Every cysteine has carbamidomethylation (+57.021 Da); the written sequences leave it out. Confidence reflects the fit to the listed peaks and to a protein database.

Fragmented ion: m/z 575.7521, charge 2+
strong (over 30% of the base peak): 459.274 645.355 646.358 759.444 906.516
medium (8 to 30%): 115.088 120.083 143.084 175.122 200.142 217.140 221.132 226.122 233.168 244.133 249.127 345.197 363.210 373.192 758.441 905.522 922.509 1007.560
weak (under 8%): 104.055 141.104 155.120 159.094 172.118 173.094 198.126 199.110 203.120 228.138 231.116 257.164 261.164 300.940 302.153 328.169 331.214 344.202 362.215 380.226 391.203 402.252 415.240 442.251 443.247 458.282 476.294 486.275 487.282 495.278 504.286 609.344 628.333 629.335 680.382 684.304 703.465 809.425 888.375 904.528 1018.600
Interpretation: FDGFYWCR
ID confidence: 90%
Lower-ranked matches: none found
PTMs: only the fixed ones
Molecular formula: C55H67N13O13S
Calculated monoisotopic mass: 1149.4702 Da
Bond coverage: 3 of 7
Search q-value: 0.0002
Precursor neutral mass: 1149.490 Da
Order taken from the database: F1-D2, G3-F4, Y5-C7
Peak assignments: 120.083 immonium F | 159.094 immonium W | 175.122 y1 | 684.304 y4 | 888.375 y6

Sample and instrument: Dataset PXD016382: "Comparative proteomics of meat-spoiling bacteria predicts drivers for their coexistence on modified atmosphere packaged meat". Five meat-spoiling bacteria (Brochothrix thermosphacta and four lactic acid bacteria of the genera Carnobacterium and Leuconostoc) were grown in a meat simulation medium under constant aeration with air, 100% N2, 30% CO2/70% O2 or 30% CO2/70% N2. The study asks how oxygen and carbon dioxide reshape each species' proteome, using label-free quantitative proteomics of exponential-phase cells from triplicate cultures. Recorded for this sample: material: bacterial cells; medium: meat simulation medium; time: exponential growth phase. The sample was digested using trypsin. Mass spectrometer: Q Exactive HF-X. Fragmentation method: HCD.